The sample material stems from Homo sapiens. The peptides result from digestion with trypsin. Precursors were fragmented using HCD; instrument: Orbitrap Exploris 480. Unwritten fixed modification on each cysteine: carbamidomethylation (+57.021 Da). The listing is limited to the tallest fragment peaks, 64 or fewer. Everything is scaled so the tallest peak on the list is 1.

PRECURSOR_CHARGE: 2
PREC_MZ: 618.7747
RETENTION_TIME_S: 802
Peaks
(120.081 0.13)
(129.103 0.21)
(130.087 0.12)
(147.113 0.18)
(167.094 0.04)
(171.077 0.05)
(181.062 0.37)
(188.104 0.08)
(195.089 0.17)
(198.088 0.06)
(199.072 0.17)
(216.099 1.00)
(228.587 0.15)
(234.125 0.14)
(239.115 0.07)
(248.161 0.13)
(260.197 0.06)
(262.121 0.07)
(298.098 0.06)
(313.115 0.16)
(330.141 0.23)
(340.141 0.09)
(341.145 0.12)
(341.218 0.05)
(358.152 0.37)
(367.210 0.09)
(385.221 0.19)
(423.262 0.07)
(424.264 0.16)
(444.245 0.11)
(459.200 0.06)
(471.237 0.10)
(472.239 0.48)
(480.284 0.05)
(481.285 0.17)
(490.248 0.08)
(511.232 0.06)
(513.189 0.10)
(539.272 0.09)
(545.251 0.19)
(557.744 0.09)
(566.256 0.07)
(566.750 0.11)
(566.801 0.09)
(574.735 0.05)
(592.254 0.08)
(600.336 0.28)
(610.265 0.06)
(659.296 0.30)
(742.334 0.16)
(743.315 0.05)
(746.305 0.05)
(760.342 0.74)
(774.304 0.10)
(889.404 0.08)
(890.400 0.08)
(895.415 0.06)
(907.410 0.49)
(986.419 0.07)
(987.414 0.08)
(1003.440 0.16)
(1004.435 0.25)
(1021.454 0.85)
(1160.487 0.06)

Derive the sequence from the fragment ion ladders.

Precursor record: m/z 618.7747 | charge 2+ | neutral mass 1235.535 Da.

From the C-terminus, the y series, with water plus one proton (19.018) as its origin:
y1 147.113: +128.095 = K
y2 248.161: +101.048 = T
y3 385.221: +137.060 = H
y4 545.251: +160.030 = C(+57.02)
y5 659.296: +114.045 = N
y6 760.342: +101.046 = T
y7 907.410: +147.068 = F
y8 1021.454: +114.044 = N
Difference between MH+ and the last y ion: 215.09 = a gap consistent with N + T, or Q + S

b series, read from the N-terminus, beginning at a proton (1.007):
b2 216.099: +215.092 = a gap consistent with N + T, or Q + S
b3 330.141: +114.042 = N

That gives [gap 215.092]NFTNCHTK; these steps do not settle the rest.

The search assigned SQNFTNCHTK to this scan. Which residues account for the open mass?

215.092 Da is SQ, whose residues add up to 215.091.
Peptide mass: 1235.535 Da (calculated).

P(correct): 0.99
Assignments:
- 147.113: y1
- 248.161: y2
- 385.221: y3
- 545.251: y4
- 659.296: y5
- 760.342: y6
- 907.410: y7
- 1021.454: y8
- 511.232: y8 2+
- 216.099: b2
- 330.141: b3
- 129.103: y1-H2O
- 130.087: y1-NH3
- 367.210: y3-H2O
- 742.334: y6-H2O
- 743.315: y6-NH3
- 889.404: y7-H2O
- 1003.440: y8-H2O
- 1004.435: y8-NH3
- 566.256: y9-H2O 2+
- 566.750: y9-NH3 2+
- 198.088: b2-H2O
- 199.072: b2-NH3
- 313.115: b3-NH3
- 459.200: b4-H2O
- 188.104: a2
- 610.265: parent-NH3 2+
- 234.125: int NF-CO
- 239.115: int HT
- 262.121: int NF
- 298.098: int CH
- 513.189: int TNCH
- 120.081: immonium F
- 890.400: y7-H2O isotope